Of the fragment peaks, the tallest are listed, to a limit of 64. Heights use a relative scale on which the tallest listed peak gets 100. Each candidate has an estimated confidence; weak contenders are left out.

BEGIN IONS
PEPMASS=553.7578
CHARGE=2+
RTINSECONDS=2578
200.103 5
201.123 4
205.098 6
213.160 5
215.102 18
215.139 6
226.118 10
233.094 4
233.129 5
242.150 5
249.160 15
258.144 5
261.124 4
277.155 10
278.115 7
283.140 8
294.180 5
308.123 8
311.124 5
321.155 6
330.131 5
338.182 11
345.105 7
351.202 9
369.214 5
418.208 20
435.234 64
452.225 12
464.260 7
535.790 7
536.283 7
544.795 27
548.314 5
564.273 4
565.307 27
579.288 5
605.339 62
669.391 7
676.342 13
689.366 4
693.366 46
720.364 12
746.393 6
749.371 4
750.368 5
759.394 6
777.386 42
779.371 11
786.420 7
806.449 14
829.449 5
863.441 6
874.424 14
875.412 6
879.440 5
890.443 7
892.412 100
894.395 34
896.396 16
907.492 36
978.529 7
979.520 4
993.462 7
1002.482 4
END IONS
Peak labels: [(338.182, "y2 +YR"), (435.234, "y3 +P"), (548.314, "y4 +I"), (605.339, "y5 +G"), (720.364, "y6 +D"), (777.386, "y7 +G"), (892.412, "y8 +D"), (215.102, "b2 +DV"), (330.131, "b3 +D"), (321.155, "y2-NH3"), (418.208, "y3-NH3"), (233.129, "int. PY-CO"), (261.124, "int. PY"), (345.105, "int. DGDG")]
Peptide candidates:
#1 DVDGDGIPYR [near certain]
Monoisotopic mass: 1105.5040 Da | Intensity explained: 42% | Bond coverage: 7 of 9 | Order not fixed by the main ion series: D1-V2, Y9-R10

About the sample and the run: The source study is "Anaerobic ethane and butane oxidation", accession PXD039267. Conditions of this sample: organism: enrichment culture dominated by Candidatus Alkanivorans nitratireducens; material: enrichment culture cells; treatment: butane and nitrate; time: Phase 1 (nitrate reduction); setting: anaerobic bioreactor. The peptides come from proteins digested with trypsin. Acquisition details: instrument Q Exactive, fragmentation HCD.